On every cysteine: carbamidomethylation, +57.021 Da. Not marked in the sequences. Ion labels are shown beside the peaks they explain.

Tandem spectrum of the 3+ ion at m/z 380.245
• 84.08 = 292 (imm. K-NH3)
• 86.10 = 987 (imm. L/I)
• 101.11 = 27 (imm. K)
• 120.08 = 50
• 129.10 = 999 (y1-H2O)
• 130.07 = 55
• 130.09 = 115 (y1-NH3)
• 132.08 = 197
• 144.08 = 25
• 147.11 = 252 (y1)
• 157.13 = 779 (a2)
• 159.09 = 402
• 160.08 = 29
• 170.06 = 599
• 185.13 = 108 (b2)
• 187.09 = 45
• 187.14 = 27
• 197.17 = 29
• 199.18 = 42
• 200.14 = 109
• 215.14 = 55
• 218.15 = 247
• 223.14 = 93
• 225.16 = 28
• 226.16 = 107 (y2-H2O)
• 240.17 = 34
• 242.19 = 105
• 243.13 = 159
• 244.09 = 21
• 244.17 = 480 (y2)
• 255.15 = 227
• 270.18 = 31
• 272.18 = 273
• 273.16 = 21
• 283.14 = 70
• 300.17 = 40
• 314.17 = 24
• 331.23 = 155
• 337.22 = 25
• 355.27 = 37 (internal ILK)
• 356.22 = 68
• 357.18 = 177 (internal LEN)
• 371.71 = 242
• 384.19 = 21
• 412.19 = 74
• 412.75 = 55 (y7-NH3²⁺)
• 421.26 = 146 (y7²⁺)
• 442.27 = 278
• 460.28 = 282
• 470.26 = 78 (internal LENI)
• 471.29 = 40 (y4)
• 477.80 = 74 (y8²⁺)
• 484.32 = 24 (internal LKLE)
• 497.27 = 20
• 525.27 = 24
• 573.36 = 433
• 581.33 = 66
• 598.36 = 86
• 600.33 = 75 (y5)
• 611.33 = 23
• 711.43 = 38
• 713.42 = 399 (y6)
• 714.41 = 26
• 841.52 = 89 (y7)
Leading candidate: AILKLENIPK (99%)
Modifications: none
Calculated mass: 1137.7121 Da
Cleavages seen: 7 of 9
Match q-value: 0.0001
Source protein: PWWP domain-containing protein (SMACR_04341, A0A8S9A1I4)
Taxon: Sordaria macrospora
Neutral mass: 1137.713 Da

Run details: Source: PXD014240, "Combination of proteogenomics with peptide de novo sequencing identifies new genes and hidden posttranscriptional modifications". The sample material stems from Sordaria macrospora. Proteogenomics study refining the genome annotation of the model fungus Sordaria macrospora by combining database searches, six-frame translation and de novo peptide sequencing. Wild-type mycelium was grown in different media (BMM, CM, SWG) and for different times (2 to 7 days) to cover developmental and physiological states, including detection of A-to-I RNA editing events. The sample: strain: R19027 (wild type); genotype: wild type; genome: PRJNA391581; material: mycelium; time: 7 days; medium: BMM liquid medium; method: trypsin digestion, pH 8. Proteins were proteolysed with trypsin.